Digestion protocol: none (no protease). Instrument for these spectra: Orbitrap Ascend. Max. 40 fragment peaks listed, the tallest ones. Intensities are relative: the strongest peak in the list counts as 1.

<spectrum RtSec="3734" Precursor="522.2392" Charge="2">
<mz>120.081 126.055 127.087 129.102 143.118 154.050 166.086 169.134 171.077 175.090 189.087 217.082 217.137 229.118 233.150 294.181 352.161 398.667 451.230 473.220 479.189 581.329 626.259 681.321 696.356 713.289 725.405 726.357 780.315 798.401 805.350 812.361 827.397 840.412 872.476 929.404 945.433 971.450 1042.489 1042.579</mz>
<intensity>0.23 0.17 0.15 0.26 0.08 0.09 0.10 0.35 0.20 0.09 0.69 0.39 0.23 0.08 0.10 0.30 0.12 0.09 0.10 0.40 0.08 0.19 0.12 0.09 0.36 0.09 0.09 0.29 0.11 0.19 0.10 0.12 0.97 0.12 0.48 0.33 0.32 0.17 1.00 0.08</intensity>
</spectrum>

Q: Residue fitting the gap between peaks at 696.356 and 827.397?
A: A difference of 131.041 is observed; it matches methionine (M), residue mass 131.040.

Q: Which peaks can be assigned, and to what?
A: 166.086 is y1 +F; 294.181 is y2 +K; 581.329 is y5 +TSV; 696.356 is y6 +D; 827.397 is y7 +M; 217.082 is b2 +SE; 189.087 is a2; 120.081 is immonium F

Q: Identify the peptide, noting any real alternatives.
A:
1. SEMDTSVKF (99%)

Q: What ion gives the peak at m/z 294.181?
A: The m/z 294.181 peak is y2, meaning the last 2 residues (KF), charge 1+.

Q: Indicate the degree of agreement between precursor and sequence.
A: The deviation from the calculated m/z of 522.2393 is -0.3 ppm.